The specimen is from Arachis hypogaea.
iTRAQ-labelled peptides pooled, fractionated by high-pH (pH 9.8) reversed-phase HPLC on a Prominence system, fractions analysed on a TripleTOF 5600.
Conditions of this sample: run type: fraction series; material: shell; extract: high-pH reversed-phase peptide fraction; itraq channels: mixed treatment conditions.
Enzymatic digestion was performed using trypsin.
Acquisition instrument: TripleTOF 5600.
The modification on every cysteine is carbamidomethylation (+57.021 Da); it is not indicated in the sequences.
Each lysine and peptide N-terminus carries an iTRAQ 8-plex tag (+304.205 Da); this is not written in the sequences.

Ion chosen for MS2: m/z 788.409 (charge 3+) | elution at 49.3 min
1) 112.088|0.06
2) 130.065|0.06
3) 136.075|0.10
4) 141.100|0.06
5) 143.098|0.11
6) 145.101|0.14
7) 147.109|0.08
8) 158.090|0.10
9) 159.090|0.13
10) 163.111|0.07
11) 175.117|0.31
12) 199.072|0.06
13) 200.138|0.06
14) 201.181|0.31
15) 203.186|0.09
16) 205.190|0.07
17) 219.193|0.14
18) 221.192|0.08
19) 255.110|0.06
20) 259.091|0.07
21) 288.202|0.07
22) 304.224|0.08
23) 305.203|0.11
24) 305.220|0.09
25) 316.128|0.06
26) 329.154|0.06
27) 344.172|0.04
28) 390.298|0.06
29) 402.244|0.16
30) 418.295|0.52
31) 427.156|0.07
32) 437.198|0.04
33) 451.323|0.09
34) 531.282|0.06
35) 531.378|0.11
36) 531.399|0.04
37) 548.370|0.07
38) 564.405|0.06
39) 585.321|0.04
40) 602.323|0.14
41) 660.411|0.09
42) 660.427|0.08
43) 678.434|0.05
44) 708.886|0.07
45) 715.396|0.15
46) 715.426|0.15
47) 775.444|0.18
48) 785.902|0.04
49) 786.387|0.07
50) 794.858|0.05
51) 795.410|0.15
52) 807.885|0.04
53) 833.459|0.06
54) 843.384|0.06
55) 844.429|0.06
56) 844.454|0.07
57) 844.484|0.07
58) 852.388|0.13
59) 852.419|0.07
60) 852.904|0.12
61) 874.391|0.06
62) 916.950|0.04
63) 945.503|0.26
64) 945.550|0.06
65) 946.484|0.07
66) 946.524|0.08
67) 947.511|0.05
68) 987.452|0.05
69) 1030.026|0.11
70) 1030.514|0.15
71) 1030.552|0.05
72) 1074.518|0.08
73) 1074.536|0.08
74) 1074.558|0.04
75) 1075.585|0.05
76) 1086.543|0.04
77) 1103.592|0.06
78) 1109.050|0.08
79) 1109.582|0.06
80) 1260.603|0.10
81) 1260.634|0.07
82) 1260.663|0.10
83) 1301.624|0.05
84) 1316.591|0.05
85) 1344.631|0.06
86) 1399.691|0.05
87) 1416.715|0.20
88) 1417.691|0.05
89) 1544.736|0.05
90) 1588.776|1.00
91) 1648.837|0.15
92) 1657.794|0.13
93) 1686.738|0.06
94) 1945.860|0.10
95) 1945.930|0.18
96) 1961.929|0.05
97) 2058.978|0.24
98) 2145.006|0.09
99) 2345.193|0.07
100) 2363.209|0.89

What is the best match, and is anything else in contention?
LLEN[Deamidated]GDRWETEIAENLR [99%]

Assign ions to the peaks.
158.090: y1-NH3; 159.090: imm W; 175.117: y1; 288.202: y2; 316.128: int. WE; 329.154: int. GDR; 390.298: a1; 402.244: y3; 418.295: b1; 531.282: y4; 531.378: b2; 602.323: y5; 660.427: b3; 715.396: y6; 775.444: b4; 786.387: y13-NH3²⁺; 843.384: y14-H2O²⁺; 844.454: y7; 852.388: y14²⁺; 945.503: y8; 947.511: b6; 1074.536: y9; 1086.543: b16-NH3²⁺; 1103.592: b7; 1260.634: y10; 1399.691: y11-NH3; 1416.715: y11; 1588.776: y13; 1648.837: b11; 1686.738: y14-NH3; 1945.930: y16; 2058.978: b15-NH3; 2363.209: precursor

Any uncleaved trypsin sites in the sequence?
1, after R7.

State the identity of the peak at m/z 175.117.
m/z 175.117 corresponds to y1, i.e. the last residue (R), charge 1+.

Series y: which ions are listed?
y1, y2, y3, y4, y5, y6, y7, y8, y9, y10, y11, y13, y14 and y16.

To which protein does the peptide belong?
4Fe-4S ferredoxin-type domain-containing protein (Ahy_B03g062463, A0A444ZUQ4), residues 200 to 216; it is shared, with other genes numbering 1.